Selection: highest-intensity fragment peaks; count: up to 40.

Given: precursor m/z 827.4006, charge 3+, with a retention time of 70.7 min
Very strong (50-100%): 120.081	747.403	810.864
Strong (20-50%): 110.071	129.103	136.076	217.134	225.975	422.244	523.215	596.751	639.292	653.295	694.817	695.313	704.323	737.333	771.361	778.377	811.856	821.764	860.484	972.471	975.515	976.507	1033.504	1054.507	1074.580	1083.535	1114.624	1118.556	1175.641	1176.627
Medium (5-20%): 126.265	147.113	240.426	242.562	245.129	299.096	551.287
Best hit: FPAGPC(cam)FYHDITVDIPVEFQK [secure]
Elemental formula: C117H166N26O32S | Monoisotopic mass: 2479.1882 Da | Error: -3.3 ppm | Intensity explained: 61% | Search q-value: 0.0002 | Observed mass: 2479.180 Da
Annotation: 147.11 (y1); 422.24 (y3); 551.29 (y4); 747.40 (y6); 860.48 (y7); 975.52 (y8); 1074.58 (y9); 1175.64 (y10); 1054.51 (y17++); 1118.56 (y19++); 245.13 (b2); 596.75 (b10++); 653.30 (b11++); 810.86 (b14++); 129.10 (y1-H2O); 694.82 (b12-H2O++); 217.13 (a2); 110.07 (immonium H); 120.08 (immonium F); 136.08 (immonium Y); 695.31 (b12-H2O++ iso1)

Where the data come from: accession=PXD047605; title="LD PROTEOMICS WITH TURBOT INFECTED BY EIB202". Taxon: Scophthalmus maximus. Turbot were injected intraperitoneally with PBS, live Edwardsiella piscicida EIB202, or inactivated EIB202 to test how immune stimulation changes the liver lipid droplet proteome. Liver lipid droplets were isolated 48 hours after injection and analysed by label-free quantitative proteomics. Recorded for this sample: material: liver lipid droplets; time: 48 hours post-injection; treatment: PBS injection (control). enzyme=trypsin. Acquisition details: instrument Q Exactive HF, fragmentation HCD.